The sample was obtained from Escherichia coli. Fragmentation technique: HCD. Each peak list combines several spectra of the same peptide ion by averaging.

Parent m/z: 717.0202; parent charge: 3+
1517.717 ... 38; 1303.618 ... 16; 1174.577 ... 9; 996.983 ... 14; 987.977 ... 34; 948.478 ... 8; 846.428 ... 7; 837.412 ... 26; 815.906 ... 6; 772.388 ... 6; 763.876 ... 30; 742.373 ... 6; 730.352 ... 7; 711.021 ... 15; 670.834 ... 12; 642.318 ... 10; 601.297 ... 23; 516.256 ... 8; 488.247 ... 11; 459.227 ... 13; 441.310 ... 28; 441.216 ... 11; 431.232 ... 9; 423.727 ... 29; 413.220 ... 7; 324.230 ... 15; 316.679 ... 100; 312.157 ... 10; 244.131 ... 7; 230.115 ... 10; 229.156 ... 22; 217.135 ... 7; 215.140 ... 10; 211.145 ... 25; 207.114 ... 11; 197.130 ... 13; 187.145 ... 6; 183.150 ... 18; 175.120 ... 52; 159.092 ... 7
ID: Q[Gln->pyro-Glu]LSFFWRPEEVDVSRDR
Probability correct: 99%
Not ruled out: -
Molecular formula: C97H141N27O29; Calculated mass: 2148.0389 Da; Intensity explained: 73%; Bonds covered: 9 of 16; Organism: Escherichia coli
Fragment matches:
* 175.120 = y1
* 316.679 = y5^2+
* 423.727 = y7^2+
* 488.247 = y8^2+
* 601.297 = y10^2+
* 772.388 = y12^2+
* 642.318 = y15^3+
* 312.157 = b3
* 459.227 = b4
* 948.478 = b7
* 1174.577 = b9
* 1303.618 = b10
* 1517.717 = b12
* 987.977 = b16^2+
* 516.256 = y4-17
* 730.352 = y6-17
* 670.834 = y11-17^2+
* 763.876 = y12-17^2+
* 837.412 = y13-17^2+
* 207.114 = b2-18
* 441.216 = b4-18
* 197.130 = a2
* 431.232 = a4
* 711.021 = p-18^3+
* 159.092 = imm. W